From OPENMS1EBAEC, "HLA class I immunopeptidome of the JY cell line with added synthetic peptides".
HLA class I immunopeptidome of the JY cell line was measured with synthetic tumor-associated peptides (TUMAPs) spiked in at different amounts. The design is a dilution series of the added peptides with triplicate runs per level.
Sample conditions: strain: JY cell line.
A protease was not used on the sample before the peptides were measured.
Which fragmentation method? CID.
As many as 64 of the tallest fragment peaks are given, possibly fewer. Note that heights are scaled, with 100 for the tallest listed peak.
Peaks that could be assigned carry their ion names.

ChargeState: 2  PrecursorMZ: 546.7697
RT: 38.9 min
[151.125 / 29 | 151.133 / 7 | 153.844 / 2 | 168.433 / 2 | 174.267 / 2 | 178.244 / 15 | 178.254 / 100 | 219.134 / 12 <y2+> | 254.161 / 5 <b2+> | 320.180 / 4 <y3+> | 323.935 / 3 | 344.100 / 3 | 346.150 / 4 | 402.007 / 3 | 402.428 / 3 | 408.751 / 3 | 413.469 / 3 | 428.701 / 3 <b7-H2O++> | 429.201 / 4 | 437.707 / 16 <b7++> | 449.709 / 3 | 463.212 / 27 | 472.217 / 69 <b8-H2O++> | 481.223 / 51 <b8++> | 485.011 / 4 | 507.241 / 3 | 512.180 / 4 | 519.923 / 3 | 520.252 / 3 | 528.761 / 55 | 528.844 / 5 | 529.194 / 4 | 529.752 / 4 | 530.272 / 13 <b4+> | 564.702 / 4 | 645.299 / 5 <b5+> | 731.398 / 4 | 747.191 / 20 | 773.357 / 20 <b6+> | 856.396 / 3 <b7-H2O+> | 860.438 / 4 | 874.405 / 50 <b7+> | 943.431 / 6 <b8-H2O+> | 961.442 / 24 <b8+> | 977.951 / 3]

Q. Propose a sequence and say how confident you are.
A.
* RPFEDQTSL	99%

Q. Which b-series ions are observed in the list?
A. b2, b4, b5, b6, b7 and b8.

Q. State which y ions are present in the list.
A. y2 and y3.